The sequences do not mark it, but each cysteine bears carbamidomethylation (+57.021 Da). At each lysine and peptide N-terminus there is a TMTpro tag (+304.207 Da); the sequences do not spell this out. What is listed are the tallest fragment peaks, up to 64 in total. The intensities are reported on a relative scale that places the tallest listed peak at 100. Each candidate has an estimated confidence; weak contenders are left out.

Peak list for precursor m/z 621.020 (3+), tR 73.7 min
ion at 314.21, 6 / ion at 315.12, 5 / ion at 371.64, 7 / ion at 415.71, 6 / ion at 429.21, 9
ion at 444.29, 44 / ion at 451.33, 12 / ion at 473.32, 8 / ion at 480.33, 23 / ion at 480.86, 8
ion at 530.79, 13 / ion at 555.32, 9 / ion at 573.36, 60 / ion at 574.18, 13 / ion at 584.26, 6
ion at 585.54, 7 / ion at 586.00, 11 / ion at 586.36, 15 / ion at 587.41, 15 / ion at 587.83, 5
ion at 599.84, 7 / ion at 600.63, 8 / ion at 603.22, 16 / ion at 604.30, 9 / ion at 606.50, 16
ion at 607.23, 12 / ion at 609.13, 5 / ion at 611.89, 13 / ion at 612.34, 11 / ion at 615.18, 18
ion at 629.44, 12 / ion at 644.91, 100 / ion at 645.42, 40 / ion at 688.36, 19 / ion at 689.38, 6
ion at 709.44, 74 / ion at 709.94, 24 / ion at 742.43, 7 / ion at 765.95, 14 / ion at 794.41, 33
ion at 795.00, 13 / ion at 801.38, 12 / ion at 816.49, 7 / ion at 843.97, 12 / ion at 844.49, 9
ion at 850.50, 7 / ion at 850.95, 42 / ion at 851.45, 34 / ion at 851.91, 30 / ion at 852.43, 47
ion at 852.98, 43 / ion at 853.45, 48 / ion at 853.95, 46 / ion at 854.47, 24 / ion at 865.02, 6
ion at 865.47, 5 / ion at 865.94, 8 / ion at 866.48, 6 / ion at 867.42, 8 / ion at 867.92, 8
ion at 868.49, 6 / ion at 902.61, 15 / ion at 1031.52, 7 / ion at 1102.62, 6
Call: RGQLAETLDEIGVR
Confidence in the match: almost certain
Modifications: only the fixed ones; Chemical formula: C73[13C]7H138N22[15N]2O26; Theoretical neutral mass: 1860.0390 Da; Explained intensity: 44%; Bonds covered: 10 of 13; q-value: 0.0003; Protein's organism: Streptomyces formicae; Observed mass: 1860.038 Da; Residues the ladder does not order: R1-L4
Explained peaks: y_4 at 444.29 | y_5 at 573.36 | y_6 at 688.36 | y_7 at 801.38 | y_8 at 902.61 | y_9 at 1031.52 | y_10 at 1102.62 | b_6++ at 480.33 | b_7++ at 530.79 | b_8++ at 587.41 | b_9++ at 644.91 | b_10++ at 709.44 | b_11++ at 765.95 | b_12++ at 794.41 | b_13++ at 843.97 | y_3-NH3 at 314.21 | y_5-H2O at 555.32 | b_3-NH3 at 629.44 | b_4-NH3 at 742.43 | precursor-H2O+++ at 615.18 | y_5 13C at 574.18 | y_6 13C at 689.38

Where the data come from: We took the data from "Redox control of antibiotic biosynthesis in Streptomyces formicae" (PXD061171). The origin of the sample is Streptomyces formicae. Recorded for this sample: material: whole-cell biomass; medium: SFM agar; time: 5 days growth. Digestion of the proteins employed trypsin. Acquisition details: instrument Orbitrap Eclipse, fragmentation CID. Fragment masses are of low resolution, good to about 0.5 m/z.